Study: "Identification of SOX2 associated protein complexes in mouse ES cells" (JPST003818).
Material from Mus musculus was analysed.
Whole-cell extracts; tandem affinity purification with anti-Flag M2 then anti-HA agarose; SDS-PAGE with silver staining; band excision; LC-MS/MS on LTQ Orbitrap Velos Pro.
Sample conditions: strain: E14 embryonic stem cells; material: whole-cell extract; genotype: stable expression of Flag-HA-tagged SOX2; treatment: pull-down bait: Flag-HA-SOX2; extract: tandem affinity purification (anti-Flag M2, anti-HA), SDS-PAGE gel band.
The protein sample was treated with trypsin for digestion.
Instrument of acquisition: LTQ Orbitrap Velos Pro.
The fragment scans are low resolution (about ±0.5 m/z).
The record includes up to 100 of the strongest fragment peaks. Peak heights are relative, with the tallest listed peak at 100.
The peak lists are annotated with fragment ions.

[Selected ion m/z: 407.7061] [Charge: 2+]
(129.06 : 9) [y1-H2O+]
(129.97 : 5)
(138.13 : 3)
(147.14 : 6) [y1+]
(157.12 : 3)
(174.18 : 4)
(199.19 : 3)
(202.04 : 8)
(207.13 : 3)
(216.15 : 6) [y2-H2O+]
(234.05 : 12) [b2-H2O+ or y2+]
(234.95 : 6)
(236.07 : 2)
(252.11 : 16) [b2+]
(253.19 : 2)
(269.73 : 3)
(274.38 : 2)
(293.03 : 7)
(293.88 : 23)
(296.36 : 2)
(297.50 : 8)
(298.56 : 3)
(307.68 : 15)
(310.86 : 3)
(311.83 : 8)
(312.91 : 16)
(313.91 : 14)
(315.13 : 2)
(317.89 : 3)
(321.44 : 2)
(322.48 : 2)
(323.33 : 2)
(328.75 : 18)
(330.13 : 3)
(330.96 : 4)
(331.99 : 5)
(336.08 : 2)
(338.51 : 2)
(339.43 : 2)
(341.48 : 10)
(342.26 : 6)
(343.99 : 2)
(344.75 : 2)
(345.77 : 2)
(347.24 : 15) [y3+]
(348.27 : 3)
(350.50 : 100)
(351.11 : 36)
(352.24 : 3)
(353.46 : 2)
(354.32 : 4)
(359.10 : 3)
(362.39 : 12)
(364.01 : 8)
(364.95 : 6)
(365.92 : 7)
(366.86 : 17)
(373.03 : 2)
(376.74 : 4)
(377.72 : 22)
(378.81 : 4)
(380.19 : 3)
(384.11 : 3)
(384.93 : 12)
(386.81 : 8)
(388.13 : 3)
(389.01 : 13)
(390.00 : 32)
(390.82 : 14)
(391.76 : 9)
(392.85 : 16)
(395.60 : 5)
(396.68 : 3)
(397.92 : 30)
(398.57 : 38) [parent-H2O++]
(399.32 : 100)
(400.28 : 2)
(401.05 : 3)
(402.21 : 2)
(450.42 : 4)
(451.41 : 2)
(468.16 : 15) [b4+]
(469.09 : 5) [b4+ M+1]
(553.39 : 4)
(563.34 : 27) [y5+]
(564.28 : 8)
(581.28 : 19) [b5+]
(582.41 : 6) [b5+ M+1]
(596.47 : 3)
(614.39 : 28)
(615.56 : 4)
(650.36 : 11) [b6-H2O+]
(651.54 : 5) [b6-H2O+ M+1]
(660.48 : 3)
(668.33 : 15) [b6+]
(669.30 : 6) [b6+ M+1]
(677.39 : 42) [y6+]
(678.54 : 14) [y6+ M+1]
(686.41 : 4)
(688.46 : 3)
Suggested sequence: HNSEISK (confidence 98%)
Chemical formula: C33H55N11O13
Calculated monoisotopic mass: 813.3981 Da
Precursor mass error: -0.5 ppm
Intensity explained: 26%
Measured neutral mass: 813.398 Da
Specificity: one end was not made by the enzyme
Order taken from the database: S3-E4